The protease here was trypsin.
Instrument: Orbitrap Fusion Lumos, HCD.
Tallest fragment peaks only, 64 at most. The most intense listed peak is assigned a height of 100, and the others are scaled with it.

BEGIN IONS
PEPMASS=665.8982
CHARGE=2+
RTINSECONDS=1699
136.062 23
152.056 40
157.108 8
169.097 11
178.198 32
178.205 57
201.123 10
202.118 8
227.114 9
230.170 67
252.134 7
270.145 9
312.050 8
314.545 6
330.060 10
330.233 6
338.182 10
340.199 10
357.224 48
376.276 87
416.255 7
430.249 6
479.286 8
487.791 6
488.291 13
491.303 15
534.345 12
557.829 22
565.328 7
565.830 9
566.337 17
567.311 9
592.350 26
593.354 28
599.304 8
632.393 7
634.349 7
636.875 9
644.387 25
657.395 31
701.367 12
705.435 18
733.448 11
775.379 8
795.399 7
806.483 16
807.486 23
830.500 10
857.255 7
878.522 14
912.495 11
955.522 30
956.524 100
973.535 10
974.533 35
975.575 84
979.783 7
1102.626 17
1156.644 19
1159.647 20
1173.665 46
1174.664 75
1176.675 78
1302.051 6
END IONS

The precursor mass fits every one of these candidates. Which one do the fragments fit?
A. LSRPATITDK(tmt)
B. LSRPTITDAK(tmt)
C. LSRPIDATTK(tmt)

Choose A, LSRPATITDK(tmt). Count of matched b and y ions: 9 for A, 6 for B and 6 for C.

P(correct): 99%
Peak labels:
- b2, 201.123
- tag ion, 230.170
- int. PAT-H2O, 252.134
- int. PAT, 270.145
- b3-NH3, 340.199
- b3, 357.224
- y1, 376.276
- y7++, 487.791
- y2, 491.303
- y3, 592.350
- int. PATITD, 599.304
- y4, 705.435
- y5, 806.483
- b9, 955.522